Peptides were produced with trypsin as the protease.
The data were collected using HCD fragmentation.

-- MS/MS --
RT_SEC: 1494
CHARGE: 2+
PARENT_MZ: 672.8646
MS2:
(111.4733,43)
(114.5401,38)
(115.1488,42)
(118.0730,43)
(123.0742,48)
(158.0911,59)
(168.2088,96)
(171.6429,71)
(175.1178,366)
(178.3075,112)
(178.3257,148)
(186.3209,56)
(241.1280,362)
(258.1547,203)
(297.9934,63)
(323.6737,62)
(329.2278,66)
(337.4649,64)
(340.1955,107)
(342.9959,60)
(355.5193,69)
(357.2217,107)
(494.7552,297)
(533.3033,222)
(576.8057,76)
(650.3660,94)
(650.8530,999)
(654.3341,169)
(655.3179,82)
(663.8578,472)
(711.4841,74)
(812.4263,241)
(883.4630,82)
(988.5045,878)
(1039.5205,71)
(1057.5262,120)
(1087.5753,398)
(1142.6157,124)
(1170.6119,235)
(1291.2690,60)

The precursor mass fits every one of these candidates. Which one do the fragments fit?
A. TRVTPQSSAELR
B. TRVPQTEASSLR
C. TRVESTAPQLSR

(B)
b and y ions matched: 8 for A, 11 for B and 7 for C.

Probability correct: 99%
Peak assignments: 158.0911 (y1-NH3), 175.1178 (y1), 241.1280 (b2-NH3), 258.1547 (b2), 329.2278 (a3), 340.1955 (b3-NH3), 357.2217 (b3), 494.7552 (y9²⁺), 533.3033 (y5), 576.8057 (b11-H2O²⁺), 663.8578 (prec-H2O²⁺), 812.4263 (b7), 883.4630 (b8), 988.5045 (y9), 1039.5205 (b10-H2O), 1057.5262 (b10), 1087.5753 (y10), 1142.6157 (a11), 1170.6119 (b11)